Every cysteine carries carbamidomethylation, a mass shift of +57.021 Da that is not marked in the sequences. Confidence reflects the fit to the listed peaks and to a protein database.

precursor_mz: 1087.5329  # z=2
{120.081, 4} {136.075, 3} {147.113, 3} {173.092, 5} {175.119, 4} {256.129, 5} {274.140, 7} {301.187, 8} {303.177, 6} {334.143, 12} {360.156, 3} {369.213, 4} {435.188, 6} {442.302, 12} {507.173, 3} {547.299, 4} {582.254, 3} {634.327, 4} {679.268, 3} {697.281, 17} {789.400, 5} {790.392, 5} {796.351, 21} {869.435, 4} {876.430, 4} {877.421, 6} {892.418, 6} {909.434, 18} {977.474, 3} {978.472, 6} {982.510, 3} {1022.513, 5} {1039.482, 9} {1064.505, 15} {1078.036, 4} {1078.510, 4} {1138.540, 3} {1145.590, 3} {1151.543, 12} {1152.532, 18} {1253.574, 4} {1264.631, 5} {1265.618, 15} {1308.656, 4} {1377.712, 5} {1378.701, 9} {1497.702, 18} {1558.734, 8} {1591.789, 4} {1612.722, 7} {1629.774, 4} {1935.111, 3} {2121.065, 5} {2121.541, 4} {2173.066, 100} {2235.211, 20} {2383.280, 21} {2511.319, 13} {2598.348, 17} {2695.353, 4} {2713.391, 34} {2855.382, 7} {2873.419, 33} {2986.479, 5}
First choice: NLGM[+15.9949]IASYYYISYTTIER - moderate, 80%; none of these - very low, 20%
Labelled peaks: 175.119 y1+, 869.435 y7+, 982.510 y8+, 1145.590 y9+, 1308.656 y10+, 1558.734 y12+, 1629.774 y13+, 1612.722 y13-NH3+, 1078.510 precursor-H2O++, 136.075 Imm-Y

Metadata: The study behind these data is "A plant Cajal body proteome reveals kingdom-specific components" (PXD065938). The sample was taken from Nicotiana benthamiana. The digesting enzyme was trypsin. The software merged each recognised isotope cluster into one peak at charge 1.